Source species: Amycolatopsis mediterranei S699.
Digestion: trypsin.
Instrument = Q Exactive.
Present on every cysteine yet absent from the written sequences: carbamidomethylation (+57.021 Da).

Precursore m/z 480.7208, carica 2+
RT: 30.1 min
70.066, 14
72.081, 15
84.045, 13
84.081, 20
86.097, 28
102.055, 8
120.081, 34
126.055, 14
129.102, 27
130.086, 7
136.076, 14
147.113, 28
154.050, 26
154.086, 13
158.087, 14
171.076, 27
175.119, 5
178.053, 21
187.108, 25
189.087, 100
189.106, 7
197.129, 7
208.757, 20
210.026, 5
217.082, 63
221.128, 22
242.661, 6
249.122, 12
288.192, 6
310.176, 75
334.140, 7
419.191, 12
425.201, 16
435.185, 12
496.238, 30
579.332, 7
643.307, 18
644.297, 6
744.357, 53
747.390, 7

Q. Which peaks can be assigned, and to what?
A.
  147.113 y1 +K
  310.176 y2 +Y
  425.201 y3 +D
  496.238 y4 +A
  643.307 y5 +F
  744.357 y6 +T
  217.082 b2 +SE
  129.102 y1-H2O
  130.086 y1-NH3
  189.087 a2
  221.128 internal TF-CO
  249.122 internal TF
  334.140 internal FAD
  435.185 internal TFAD
  84.045 imm. E-H2O
  84.081 imm. K-NH3
  102.055 imm. E
  120.081 imm. F
  136.076 imm. Y

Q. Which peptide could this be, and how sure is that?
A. SETFADYK, 99%

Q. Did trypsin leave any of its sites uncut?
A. Zero.